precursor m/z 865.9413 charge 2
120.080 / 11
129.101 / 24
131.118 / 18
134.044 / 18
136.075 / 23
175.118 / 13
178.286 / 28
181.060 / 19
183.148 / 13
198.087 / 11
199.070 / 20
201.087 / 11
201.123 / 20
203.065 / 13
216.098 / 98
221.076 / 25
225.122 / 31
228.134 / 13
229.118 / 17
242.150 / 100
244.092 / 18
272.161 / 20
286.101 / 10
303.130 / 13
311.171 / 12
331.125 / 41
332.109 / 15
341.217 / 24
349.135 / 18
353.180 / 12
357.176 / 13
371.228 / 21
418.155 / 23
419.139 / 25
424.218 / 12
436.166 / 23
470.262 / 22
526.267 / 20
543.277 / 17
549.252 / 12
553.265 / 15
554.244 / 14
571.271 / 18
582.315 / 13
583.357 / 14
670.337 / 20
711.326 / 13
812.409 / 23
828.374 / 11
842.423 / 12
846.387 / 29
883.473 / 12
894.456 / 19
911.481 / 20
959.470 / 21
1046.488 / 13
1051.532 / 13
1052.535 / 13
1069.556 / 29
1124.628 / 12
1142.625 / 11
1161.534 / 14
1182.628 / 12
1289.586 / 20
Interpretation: LQVELDNVTGLLSQSD, probability 99%
Modifications: none | Calculated mass: 1729.8734 Da | Precursor error: -3.1 ppm | Explained intensity: 58% | Bonds covered: 11 of 15 | Observed mass: 1729.868 Da | Termini: one end was not made by the enzyme
Interpreted peaks: 242.150 (b(2)), 216.098 (int SQ), 331.125 (y(3)-H2O), 225.122 (b(2)-NH3), 1069.556 (b(10)), 221.076 (y(2)), 419.139 (y(4)-NH3), 341.217 (b(3)), 812.409 (b(7)), 436.166 (y(4)), 418.155 (y(4)-H2O), 470.262 (b(4)), 371.228 (int VTGL), 272.161 (int TGL), 911.481 (b(8)), 201.123 (int VT), 894.456 (b(8)-NH3), 349.135 (y(3)), 134.044 (y(1)), 229.118 (int VE), 332.109 (y(3)-NH3), 228.134 (int QV), 357.176 (int QVE), 1052.535 (b(10)-NH3), 303.130 (int SQS), 1051.532 (b(10)-H2O), 203.065 (y(2)-H2O), 549.252 (y(5)), 1182.628 (b(11)), 198.087 (int SQ-H2O)

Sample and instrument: Proteins were proteolysed with trypsin. The measurements used Orbitrap Fusion Lumos as the mass spectrometer and HCD for fragmentation.